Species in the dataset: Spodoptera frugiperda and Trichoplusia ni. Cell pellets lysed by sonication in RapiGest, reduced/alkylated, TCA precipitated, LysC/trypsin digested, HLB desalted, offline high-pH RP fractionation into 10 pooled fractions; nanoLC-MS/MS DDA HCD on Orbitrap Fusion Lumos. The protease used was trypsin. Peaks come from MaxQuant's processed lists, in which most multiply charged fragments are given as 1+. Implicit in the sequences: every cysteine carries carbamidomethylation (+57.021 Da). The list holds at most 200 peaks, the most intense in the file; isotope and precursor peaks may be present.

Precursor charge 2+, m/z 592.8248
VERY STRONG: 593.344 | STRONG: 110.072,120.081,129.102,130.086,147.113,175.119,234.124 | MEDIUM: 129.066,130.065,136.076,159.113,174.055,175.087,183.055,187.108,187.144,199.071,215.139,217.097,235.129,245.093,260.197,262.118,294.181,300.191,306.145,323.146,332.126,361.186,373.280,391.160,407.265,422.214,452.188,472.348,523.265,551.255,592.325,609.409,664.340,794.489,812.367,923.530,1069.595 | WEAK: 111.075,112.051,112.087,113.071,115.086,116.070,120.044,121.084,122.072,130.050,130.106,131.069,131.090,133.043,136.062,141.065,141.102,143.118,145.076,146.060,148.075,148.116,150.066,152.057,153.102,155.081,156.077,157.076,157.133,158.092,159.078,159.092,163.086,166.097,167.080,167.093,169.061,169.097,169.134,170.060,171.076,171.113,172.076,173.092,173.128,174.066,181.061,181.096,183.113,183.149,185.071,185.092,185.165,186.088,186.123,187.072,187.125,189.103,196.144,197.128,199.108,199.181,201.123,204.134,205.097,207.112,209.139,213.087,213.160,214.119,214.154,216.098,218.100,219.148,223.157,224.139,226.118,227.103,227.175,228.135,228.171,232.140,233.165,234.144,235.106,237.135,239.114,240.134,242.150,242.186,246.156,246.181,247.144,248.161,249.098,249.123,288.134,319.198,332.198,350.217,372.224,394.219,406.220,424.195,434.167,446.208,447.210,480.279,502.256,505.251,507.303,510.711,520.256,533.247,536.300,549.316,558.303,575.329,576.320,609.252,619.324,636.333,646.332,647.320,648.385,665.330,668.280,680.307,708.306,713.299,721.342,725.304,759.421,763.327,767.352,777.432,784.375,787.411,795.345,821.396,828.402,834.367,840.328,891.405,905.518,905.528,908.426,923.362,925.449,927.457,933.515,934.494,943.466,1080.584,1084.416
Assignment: NFEGQHVLIK [0.99]
Modified residues: none | Molecular formula: C54H85N15O15 | Matched intensity: 37% | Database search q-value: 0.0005 | Precursor neutral mass: 1183.635 Da
Peak annotations: 147.113 y1, 234.124 a2, 120.081 imm F, 129.102 y1-H2O, 110.072 imm H, 130.086 y1-NH3, 260.197 y2, 794.489 y7, 262.118 b2, 923.530 y8, 422.214 int. GQHV, 373.280 y3, 245.093 b2-NH3, 323.146 int. GQH, 452.188 int. EGQH, 391.160 b3, 609.409 y5, 235.129 a2 13C, 472.348 y4, 812.367 b7, 925.449 b8, 905.518 y8-H2O, 713.299 b6, 121.084 imm F 13C, 350.217 int. HVL, 784.375 a7, 148.116 y1 13C, 908.426 b8-NH3, 131.090 y1-NH3 13C, 242.186 y2-H2O, 111.075 imm H 13C, 795.345 b7-NH3